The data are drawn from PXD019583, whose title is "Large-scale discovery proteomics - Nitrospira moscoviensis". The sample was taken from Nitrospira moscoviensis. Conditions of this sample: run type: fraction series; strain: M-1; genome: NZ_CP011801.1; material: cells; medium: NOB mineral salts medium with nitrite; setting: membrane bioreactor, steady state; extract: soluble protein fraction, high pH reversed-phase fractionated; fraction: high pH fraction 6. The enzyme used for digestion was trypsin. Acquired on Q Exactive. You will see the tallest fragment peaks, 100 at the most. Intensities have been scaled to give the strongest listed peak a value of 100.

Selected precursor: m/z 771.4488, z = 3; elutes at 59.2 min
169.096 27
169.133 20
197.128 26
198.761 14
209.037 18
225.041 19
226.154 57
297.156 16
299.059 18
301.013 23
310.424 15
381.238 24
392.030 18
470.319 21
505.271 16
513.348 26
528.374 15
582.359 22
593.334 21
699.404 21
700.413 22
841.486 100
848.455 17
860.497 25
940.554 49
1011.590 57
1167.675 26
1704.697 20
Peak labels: b2 169.096, int. PV-CO 169.133, int. PV 197.128, int. PK 226.154, int. PAQ 297.156, y4 513.348, b6 593.334, y6 699.404, y8 841.486, y18^2 860.497, y9 940.554, y10 1011.590, y12 1167.675
Call: APKPAQPVLATAGVAVAAADRPLK - high
Elemental formula: C104H178N30O29; Intensity explained: 63%; Bond coverage: 8 of 23; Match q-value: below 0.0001; Source protein: Cell division protein FtsZ (ftsZ, A0A0K2G883); Position in protein: 336-359; Protein's organism: Nitrospira moscoviensis; Observed mass: 2311.325 Da; Residues the ladder does not order: A1-P2, K3-Q6, P7-A12, G13-V14, A19-D20, R21-K24